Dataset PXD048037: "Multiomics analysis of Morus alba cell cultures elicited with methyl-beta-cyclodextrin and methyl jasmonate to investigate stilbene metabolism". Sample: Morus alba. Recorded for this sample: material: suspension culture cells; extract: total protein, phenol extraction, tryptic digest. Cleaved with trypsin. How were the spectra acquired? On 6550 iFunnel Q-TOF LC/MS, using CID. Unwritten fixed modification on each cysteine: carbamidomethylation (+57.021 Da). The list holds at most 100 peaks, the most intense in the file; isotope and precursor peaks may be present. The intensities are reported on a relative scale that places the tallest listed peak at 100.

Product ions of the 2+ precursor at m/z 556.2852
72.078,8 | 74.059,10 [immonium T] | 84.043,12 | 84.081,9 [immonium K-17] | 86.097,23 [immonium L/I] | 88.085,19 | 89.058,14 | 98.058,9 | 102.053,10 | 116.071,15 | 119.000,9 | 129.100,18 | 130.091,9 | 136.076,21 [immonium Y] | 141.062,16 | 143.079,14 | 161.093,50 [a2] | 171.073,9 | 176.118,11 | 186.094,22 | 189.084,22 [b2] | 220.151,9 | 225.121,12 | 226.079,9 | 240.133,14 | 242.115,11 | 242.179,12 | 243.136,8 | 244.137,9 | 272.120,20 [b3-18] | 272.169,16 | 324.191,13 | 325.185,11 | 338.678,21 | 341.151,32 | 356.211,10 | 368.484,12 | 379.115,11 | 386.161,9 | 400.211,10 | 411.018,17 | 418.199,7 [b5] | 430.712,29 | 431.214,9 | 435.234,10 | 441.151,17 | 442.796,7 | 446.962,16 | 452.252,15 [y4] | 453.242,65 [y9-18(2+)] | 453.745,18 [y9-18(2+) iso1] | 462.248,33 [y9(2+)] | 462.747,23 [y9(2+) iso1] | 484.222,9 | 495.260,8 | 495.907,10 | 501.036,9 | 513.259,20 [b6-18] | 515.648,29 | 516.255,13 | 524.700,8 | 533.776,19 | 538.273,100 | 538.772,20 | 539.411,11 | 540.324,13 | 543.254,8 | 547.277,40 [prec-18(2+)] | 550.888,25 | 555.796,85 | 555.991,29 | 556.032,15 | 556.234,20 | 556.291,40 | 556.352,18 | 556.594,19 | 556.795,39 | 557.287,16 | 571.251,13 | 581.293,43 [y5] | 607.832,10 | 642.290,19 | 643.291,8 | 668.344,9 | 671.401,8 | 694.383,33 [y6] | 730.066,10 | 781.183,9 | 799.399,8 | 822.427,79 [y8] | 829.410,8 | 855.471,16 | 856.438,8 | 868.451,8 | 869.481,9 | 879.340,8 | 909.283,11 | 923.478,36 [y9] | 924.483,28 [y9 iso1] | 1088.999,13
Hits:
  STTGALEAAYK | 0.98
Modified residues: none
Chemical formula: C48H78N12O18
Share of listed intensity explained: 32%
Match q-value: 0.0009
Protein: Thiol protease aleurain-like protein (L484_027393, W9QSG4)
Location: 168-178
Cleavage: one end was not made by the enzyme
Order taken from the database: S1-T2, G4-A5, A8-K11